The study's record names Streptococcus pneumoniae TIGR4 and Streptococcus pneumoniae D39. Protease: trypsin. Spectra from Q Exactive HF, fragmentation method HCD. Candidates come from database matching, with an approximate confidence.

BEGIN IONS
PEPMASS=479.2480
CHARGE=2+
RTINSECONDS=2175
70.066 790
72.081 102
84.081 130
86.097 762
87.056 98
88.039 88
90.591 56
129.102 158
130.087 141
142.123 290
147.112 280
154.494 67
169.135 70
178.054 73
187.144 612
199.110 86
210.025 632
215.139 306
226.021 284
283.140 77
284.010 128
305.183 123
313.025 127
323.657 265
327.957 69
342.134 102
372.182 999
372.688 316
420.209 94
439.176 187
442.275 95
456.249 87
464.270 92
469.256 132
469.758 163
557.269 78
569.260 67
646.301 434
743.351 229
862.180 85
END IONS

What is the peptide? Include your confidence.
ITPPEDSAK, confident, 99%

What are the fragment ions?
[(70.07, "immonium P"), (84.08, "immonium K-17"), (86.10, "immonium L/I"), (88.04, "immonium D"), (129.10, "y1-18"), (130.09, "y1-17"), (147.11, "y1"), (187.14, "a2"), (199.11, "internal TP"), (215.14, "b2"), (305.18, "y3"), (323.66, "y6^2"), (372.18, "y7^2"), (420.21, "y4"), (646.30, "y6"), (743.35, "y7")]

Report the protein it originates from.
Prephenate dehydratase (SPD_1197, A0A0H2ZNC6, Streptococcus pneumoniae), residues 61 to 69.